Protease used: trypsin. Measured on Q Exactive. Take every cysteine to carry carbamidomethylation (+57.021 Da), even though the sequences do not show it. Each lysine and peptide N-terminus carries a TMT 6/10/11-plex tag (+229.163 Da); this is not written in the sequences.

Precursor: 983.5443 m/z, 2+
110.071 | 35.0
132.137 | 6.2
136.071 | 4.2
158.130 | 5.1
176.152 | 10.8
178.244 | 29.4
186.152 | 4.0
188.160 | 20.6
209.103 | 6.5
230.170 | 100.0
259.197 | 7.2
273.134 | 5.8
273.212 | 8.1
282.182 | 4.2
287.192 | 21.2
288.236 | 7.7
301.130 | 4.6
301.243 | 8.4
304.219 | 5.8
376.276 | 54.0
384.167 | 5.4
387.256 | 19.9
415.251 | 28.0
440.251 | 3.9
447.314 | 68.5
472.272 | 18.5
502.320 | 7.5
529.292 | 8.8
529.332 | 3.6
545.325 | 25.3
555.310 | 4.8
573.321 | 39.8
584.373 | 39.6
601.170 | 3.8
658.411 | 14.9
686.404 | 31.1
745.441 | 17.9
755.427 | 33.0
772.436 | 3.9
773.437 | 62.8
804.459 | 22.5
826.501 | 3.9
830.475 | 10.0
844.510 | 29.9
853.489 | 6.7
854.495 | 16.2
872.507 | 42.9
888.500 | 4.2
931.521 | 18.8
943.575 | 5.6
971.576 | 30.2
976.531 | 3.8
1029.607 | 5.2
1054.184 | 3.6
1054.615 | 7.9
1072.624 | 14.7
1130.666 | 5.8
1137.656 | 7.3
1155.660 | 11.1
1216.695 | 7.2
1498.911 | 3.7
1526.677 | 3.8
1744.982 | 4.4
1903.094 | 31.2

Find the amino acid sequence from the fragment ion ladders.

The precursor m/z of 983.5443 at charge 2+ translates to a neutral mass of 1965.074 Da.

y ladder, read from the C-terminal end, beginning with water plus a proton (19.018):
y1 376.276: +357.258 = K(+229.16)
y2 447.314: +71.038 = A
y3 584.373: +137.059 = H
Intact peptide (MH+) less the final y ion: 1381.71 = a gap, not read here

b ladder as read from the N-terminus, with a proton (1.007) as the base:
b1 287.192: +286.185 = G with the terminal +229.16
b2 415.251: +128.059 = Q
b3 472.272: +57.021 = G
b4 573.321: +101.049 = T
b5 686.404: +113.083 = L/I
b6 773.437: +87.033 = S
b7 872.507: +99.070 = V
b8 971.576: +99.069 = V
b9 1072.624: +101.048 = T

Between the cleavages of b 1072.624 and y 584.373, by the precursor mass: 310.09 = a gap consistent with M(+15.99) + Y

These steps get as far as GQGTLSVVT[gap 310.09]HAK, leaving the gaps open. Each L may be isoleucine.

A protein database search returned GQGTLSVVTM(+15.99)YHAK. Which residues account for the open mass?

310.09 Da is M(+15.99)Y, whose residues add up to 310.099.
Its calculated mass is 1965.076 Da, and the precursor gives 1965.074.

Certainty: secure
Ions assigned: 230.170 tag ion | 447.314 y2 | 773.437 b6 | 376.276 y1 | 872.507 b7 | 573.321 b4 | 584.373 y3 | 110.071 imm H | 755.427 b6-H2O | 686.404 b5 | 971.576 b8 | 844.510 a7 | 415.251 b2 | 545.325 a4 | 287.192 b1 | 387.256 a2 | 931.521 y6-CH4SO | 472.272 b3 | 745.441 a6 | 854.495 b7-H2O | 658.411 a5 | 1072.624 b9 | 1155.660 b10-CH4SO | 830.475 y5-CH4SO | 1054.615 b9-H2O | 259.197 a1 | 1216.695 y9-CH4SO | 209.103 int HA | 273.134 int YH-CO | 943.575 a8 | 555.310 b4-H2O | 301.130 int YH